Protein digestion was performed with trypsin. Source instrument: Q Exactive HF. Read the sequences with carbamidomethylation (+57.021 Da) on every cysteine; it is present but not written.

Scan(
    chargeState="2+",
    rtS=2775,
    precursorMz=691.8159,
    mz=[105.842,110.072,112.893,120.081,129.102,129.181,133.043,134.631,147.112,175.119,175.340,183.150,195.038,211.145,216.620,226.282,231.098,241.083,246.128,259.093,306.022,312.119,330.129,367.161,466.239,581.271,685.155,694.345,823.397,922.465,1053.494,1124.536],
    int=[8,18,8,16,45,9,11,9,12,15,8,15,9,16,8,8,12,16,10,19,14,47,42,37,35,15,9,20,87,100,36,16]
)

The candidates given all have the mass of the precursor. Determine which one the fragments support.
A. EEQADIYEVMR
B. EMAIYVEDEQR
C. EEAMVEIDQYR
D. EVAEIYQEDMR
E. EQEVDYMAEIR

Final answer: C, EEAMVEIDQYR. Matched ions (b and y): 3 for A, 1 for B, 10 for C, 1 for D and 1 for E.

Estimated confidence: 99%
Peak identities: 175.119 -> y1 | 231.098 -> a2 | 241.083 -> b2-H2O | 259.093 -> b2 | 312.119 -> b3-H2O | 330.129 -> b3 | 466.239 -> y3 | 581.271 -> y4 | 694.345 -> y5 | 823.397 -> y6 | 922.465 -> y7 | 1053.494 -> y8 | 1124.536 -> y9